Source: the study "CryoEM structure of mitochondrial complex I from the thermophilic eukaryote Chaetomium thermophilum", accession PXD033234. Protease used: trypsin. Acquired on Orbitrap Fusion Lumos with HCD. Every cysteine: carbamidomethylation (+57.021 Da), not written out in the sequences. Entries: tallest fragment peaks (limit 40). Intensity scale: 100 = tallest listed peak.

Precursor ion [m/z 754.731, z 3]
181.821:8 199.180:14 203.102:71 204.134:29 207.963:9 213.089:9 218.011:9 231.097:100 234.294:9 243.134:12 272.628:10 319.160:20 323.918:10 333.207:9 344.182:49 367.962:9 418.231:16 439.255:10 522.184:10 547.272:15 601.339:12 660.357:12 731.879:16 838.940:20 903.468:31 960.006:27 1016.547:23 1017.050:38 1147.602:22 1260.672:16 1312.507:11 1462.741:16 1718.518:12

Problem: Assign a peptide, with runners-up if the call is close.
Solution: TELLETLSDIKDMLIEVDGK
ID confidence: 99%
Other possibilities: none in contention

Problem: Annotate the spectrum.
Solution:
* 204.134 = y2
* 319.160 = y3
* 418.231 = y4
* 547.272 = y5
* 660.357 = y6
* 1147.602 = y10
* 1462.741 = y13
* 731.879 = y13^2
* 838.940 = y15^2
* 903.468 = y16^2
* 960.006 = y17^2
* 1016.547 = y18^2
* 231.097 = b2
* 344.182 = b3
* 213.089 = b2-H2O
* 439.255 = b4-H2O
* 203.102 = a2
* 243.134 = int. EL
* 1017.050 = y18^2 isotope

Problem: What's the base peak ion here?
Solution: Identity of m/z 231.097: b2 - the first 2 residues (TE), charge 1+.